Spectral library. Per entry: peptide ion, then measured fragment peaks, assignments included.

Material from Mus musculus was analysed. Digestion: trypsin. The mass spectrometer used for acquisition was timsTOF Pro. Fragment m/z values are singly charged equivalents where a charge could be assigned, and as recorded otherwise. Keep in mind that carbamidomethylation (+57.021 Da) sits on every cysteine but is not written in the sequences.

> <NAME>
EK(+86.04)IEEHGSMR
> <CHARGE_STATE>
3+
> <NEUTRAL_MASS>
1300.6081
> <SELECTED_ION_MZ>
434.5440
        mz  Rel. Int.        Ion
--------------------------------
    197.12       1.23
    280.16       3.30
    288.20       1.82
    294.14       2.43     y5(2+)
    298.18       2.90
    308.16       9.30
    312.16       1.29
    326.17      16.33     b2-H2O
    344.18       3.59         b2
    345.61       1.67
    379.23       1.60
    393.19       2.90         y3
    396.15       1.95   int. EEH
    413.53       4.64
    416.53       2.67
    421.24       5.27
    439.25       4.68     b3-H2O
    450.21      19.74         y4
    457.27       1.89         b3
    462.71       1.96
    481.72       2.70
    511.24       2.00
    534.24       1.33
    555.76       1.47
    570.24       1.31     y5-NH3
    581.28       1.35
    586.30       1.57         b4
    586.79       8.39     y9(2+)
    587.27      16.27         y5
    590.28       1.34
    596.81       1.20
    600.87       1.41
    627.36       1.06
    639.30       1.26
    685.36       1.08
    698.30       6.35     y6-H2O
    716.31      23.22         y6
    719.31       1.09
    732.39       1.12
    748.36       1.25
    749.33       1.19
    755.38       1.00
    810.33       2.47
    827.35      10.85     y7-H2O
    828.32       1.12     y7-NH3
    845.36      73.63         y7
    855.34       1.78
    867.44       6.22
    869.48       8.94
    958.44     100.00         y8
   1172.58       4.74         y9
   1182.55       2.07
   1197.57      65.23
   1243.52       2.98
   1265.59      39.09
   1283.61      50.78
   1301.21       4.31
   1301.62      48.02          p
   1443.95       1.06
END
Confidence: 0.90